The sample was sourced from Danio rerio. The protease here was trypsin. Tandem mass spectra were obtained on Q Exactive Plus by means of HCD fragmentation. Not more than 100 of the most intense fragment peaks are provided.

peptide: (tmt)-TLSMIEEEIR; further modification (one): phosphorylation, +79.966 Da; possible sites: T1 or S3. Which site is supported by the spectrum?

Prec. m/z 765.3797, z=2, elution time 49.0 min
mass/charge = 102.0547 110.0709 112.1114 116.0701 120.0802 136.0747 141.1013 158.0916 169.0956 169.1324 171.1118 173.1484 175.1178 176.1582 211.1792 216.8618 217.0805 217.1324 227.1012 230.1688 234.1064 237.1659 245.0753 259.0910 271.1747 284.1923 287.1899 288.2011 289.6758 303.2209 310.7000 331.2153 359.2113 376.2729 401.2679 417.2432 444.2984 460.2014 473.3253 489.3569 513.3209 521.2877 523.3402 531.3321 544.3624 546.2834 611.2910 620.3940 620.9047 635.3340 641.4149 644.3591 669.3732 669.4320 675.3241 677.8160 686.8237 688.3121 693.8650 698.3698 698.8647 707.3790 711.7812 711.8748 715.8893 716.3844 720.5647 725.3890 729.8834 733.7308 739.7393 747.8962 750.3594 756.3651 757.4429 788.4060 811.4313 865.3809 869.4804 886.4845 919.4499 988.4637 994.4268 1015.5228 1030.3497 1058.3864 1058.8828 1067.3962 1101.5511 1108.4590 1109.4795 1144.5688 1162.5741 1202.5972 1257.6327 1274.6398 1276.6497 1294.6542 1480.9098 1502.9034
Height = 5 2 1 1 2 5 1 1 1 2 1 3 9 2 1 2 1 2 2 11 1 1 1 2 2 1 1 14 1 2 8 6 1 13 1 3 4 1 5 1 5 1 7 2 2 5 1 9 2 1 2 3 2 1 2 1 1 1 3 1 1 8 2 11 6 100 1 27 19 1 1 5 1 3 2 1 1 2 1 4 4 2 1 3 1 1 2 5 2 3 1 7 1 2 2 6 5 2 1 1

The site is S3, that is, (tmt)-TLS(ph)MIEEEIR. A fit to b1 at 331.2153 and b2 at 444.2984 is obtained with S3 and not with T1.

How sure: almost certain, 99%
Peak annotations:
175.1178: y1
288.2011: y2
417.2432: y3
546.2834: y4
675.3241: y5
788.4060: y6
919.4499: y7
331.2153: b1
444.2984: b2
611.2910: b3
158.0916: y1-NH3
271.1747: y2-NH3
988.4637: y8-H3PO4
1101.5511: y9-H3PO4
513.3209: b3-H3PO4
644.3591: b4-H3PO4
757.4429: b5-H3PO4
886.4845: b6-H3PO4
1015.5228: b7-H3PO4
1144.5688: b8-H3PO4
303.2209: a1
716.3844: parent-H3PO4²⁺
756.3651: parent-H2O²⁺
259.0910: EE internal
102.0547: imm. E
230.1688: whole tag